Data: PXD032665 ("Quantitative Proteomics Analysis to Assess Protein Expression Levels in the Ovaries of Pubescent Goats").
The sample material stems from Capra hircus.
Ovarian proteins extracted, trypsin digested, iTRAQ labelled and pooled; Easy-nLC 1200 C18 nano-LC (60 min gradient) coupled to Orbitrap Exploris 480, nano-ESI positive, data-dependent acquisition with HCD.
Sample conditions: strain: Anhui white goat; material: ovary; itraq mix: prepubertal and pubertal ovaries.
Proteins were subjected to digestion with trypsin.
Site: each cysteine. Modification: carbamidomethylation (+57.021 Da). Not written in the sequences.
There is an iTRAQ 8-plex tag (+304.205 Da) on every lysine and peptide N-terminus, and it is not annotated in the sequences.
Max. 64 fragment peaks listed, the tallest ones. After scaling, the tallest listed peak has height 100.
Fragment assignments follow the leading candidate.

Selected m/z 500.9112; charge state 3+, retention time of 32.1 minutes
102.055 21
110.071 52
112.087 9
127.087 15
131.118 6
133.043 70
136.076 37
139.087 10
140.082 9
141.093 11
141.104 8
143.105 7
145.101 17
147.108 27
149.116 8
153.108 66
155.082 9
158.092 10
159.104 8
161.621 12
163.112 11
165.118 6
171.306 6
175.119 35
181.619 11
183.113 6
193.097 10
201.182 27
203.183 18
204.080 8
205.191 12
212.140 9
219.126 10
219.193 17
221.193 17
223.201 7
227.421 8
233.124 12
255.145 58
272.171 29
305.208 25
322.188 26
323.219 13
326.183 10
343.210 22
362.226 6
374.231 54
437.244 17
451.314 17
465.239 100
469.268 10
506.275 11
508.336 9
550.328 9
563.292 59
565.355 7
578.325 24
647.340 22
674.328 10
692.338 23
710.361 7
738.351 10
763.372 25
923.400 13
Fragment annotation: 102.055 (Imm-E), 112.087 (Imm-R-NH3), 133.043 (Imm-C(cam)), 136.076 (Imm-Y), 158.092 (y1-NH3), 175.119 (y1), 255.145 (y2-NH3), 272.171 (y2), 326.183 (y3-NH3), 343.210 (y3), 437.244 (a1), 465.239 (b1), 506.275 (y4), 550.328 (a2), 563.292 (y5), 578.325 (b2), 674.328 (y6-H2O), 692.338 (y6), 710.361 (a3), 738.351 (b3), 763.372 (y7), 923.400 (y8)
Candidate sequences: {"CLCAEGYAPR": "high"}
Calculated mass: 1499.7168 Da
Mass error: -3.3 ppm
Bond coverage: 9 of 9
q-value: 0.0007
Protein match: Prolow-density lipoprotein receptor-related protein 1 (LRP1, A0A452FZB2)
Location: 2988-2997
Taxon: Capra hircus